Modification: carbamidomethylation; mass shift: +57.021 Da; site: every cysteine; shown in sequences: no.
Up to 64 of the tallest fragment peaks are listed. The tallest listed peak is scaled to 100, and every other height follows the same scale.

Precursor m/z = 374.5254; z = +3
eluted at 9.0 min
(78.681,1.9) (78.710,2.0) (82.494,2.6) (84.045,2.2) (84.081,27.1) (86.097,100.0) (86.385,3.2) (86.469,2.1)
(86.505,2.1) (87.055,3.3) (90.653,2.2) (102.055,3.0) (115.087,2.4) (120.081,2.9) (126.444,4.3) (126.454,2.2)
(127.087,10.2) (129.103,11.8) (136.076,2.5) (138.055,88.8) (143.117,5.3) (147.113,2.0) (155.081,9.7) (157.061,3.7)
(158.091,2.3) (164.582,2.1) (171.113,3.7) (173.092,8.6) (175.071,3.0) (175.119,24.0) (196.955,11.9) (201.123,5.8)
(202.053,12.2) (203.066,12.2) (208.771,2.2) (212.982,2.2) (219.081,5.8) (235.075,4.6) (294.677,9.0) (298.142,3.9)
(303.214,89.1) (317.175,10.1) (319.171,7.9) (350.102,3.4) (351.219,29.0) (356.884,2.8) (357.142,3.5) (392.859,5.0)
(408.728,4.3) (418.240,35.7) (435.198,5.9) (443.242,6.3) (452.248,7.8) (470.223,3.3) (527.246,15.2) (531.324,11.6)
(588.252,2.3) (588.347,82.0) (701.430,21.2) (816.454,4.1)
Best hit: AM[Oxidation]SDLGIDKR (99%)
PTMs: oxidation on M2 | Molecular formula: C45H80N14O17S | Monoisotopic mass: 1120.5547 Da | Share of listed intensity explained: 69% | Bond coverage: 8 of 9 | Species: Sordaria macrospora | Neutral mass: 1120.554 Da
Interpreted peaks: 86.097 Imm-L/I | 303.214 y2 | 588.347 y5 | 418.240 y3 | 351.219 y6++ | 84.081 Imm-K-NH3 | 175.119 y1 | 701.430 y6 | 527.246 b6-CH4SO | 203.066 internal SD | 531.324 y4 | 155.081 b2-CH4SO | 294.677 y5++ | 452.248 y8++ | 443.242 y8-H2O++ | 219.081 b2 | 143.117 internal LG-CO | 235.075 internal M[Oxidation]S | 408.728 y7++ | 816.454 y7 | 171.113 internal LG | 357.142 b4-CH4SO | 350.102 internal M[Oxidation]SD | 470.223 b5-CH4SO | 175.071 internal SD-CO | 158.091 y1-NH3

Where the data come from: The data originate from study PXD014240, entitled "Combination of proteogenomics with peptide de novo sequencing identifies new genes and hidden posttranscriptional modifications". In terms of species, the sample is from Sordaria macrospora. Sample details: strain: R19027 (wild type); genotype: wild type; genome: PRJNA391581; material: mycelium; time: 7 days; medium: BMM liquid medium; method: trypsin digestion, pH 8. Peptides were produced with trypsin as the protease.